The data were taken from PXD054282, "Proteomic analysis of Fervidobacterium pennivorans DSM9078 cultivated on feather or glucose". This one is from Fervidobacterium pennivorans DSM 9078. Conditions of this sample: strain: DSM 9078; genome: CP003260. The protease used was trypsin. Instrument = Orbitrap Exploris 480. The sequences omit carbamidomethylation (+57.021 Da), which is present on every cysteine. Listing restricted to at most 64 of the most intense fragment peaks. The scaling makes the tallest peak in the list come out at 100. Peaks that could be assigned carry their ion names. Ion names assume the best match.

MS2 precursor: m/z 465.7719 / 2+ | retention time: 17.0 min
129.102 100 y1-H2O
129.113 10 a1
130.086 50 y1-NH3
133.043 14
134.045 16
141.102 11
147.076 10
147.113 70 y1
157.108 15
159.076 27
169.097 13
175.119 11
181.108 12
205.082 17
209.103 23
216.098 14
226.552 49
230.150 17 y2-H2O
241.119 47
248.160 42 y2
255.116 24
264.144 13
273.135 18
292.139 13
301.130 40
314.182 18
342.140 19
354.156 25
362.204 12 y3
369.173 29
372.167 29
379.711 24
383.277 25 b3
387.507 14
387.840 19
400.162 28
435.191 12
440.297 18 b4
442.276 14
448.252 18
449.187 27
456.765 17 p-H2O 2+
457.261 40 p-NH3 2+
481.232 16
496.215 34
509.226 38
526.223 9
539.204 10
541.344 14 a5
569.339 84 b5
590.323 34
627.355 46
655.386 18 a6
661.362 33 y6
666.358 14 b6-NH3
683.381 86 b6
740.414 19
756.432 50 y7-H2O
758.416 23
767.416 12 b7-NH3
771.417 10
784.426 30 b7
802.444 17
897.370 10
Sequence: RLLGENTK (0.99)
Precursor mass error: -0.2 ppm
Intensity explained: 44%
Bonds covered: 6 of 7
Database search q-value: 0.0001
Protein: Phenylalanine--tRNA ligase alpha subunit (pheS, H9UCV2)
Organism: Fervidobacterium pennivorans
Observed mass: 929.529 Da